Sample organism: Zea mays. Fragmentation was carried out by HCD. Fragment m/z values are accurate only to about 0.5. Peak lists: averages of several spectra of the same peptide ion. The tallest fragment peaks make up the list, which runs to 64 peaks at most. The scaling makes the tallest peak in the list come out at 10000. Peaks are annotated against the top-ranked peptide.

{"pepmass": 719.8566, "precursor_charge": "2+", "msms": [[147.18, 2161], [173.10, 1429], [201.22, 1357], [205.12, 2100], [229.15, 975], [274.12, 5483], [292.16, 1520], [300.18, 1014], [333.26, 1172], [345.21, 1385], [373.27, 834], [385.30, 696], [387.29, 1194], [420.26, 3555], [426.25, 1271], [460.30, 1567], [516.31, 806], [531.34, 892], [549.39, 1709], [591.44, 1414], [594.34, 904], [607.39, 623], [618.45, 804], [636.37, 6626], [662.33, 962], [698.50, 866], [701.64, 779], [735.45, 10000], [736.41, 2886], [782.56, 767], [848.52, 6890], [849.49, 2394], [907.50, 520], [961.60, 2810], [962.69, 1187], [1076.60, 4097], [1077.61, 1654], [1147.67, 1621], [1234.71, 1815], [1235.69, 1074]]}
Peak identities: 147.18 y1, 205.12 b2, 274.12 b3-H2O, 292.16 b3, 333.26 y3, 345.21 b4-H2O, 420.26 y4, 460.30 b5-H2O, 531.34 y5-H2O, 549.39 y5, 591.44 b6, 636.37 y6, 735.45 y7, 736.41 y7 13C, 848.52 y8, 849.49 y8 13C, 961.60 y9, 962.69 y9 13C, 1076.60 y10, 1077.61 y10 13C, 1147.67 y11, 1234.71 y12, 1235.69 y12 13C
Peptide candidates:
1. GFSADLIVSESGEK	0.99
Mods: none
Monoisotopic mass: 1437.6987 Da
Cleavages seen: 11 of 13
Residues the ladder does not order: G1-F2, G12-E13